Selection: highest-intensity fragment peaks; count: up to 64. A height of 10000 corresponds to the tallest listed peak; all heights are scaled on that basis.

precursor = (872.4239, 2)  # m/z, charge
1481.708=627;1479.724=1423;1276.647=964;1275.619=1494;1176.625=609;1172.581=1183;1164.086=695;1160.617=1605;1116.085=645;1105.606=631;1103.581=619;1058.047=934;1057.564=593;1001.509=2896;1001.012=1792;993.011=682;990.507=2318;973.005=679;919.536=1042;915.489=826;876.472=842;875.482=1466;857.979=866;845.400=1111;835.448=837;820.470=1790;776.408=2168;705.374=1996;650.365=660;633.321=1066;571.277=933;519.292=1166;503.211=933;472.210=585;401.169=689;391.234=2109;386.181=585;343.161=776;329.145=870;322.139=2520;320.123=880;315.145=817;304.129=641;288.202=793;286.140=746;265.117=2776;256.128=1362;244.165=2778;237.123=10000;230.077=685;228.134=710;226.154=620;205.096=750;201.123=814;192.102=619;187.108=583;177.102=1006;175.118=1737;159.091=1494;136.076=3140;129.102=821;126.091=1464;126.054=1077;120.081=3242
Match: TYGFDGLDLGWQFPK - 0.60; or TYGFDGLDVAWQFPK - 0.30
More than one peptide fits the precursor and some of the fragments.
Measured neutral mass: 1742.833 Da
Matched peaks (first sequence):
244.165: y2
391.234: y3
519.292: y4
705.374: y5
875.482: y7
990.507: y8
1103.581: y9
1160.617: y10
1275.619: y11
1479.724: y13
265.117: b2
322.139: b3
129.102: y1-H2O
226.154: y2-H2O
304.129: b3-H2O
237.123: a2
177.102: int. GF-CO
205.096: int. GF
286.140: int. DGL
315.145: int. WQ
320.123: int. GFD
401.169: int. DGLD
120.081: imm(F)
136.076: imm(Y)
159.091: imm(W)

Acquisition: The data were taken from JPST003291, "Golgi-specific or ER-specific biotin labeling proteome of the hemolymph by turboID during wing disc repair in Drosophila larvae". The sample originates from Drosophila melanogaster. Experimental condition: material: larval hemolymph; genotype: fat body Mgat2-V5-TurboID (Golgi-targeted); treatment: wing disc ablation. The proteins underwent trypsin digestion. Acquisition details: instrument Q Exactive, fragmentation HCD.